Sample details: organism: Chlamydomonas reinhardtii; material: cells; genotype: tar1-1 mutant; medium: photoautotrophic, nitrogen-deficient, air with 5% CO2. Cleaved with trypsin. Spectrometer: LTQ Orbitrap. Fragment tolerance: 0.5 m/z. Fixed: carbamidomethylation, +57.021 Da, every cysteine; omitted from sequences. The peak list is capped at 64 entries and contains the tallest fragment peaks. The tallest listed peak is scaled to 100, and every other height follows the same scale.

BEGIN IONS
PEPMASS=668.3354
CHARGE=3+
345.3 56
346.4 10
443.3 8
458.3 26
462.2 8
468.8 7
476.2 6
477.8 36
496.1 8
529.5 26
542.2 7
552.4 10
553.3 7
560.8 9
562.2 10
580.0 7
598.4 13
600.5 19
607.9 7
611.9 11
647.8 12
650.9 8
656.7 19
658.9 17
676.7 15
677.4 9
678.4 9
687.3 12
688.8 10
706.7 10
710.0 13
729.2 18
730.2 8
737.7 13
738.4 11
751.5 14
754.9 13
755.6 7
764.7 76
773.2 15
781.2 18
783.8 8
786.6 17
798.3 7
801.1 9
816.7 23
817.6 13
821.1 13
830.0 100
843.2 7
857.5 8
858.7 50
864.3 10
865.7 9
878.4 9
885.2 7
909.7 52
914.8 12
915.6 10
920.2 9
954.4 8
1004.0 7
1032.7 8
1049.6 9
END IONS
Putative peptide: S[+79.9663]LGTGPGTGGPSPAGVTALGIR
How sure: 0.60
Other candidates: SLGT[+79.9663]GPGTGGPSPAGVTALGIR [0.35]
Measured neutral mass: 2001.984 Da
Labelled peaks, assuming the first:
- y3, 345.3
- y4, 458.3
- b12-H3PO4^2, 476.2
- y10^2, 477.8
- b5, 496.1
- y5, 529.5
- b7-H3PO4, 552.4
- y13^2, 598.4
- b14-H2O^2, 600.5
- y15^2, 677.4
- b16^2, 687.3
- b17-H3PO4^2, 688.8
- b8, 751.5
- b18-H2O^2, 764.7
- b19-H3PO4^2, 781.2
- y8, 786.6
- b19-H2O^2, 821.1
- b19^2, 830.0
- y9, 857.5
- b20^2, 858.7
- y21-H2O^2, 909.7
- b12, 1049.6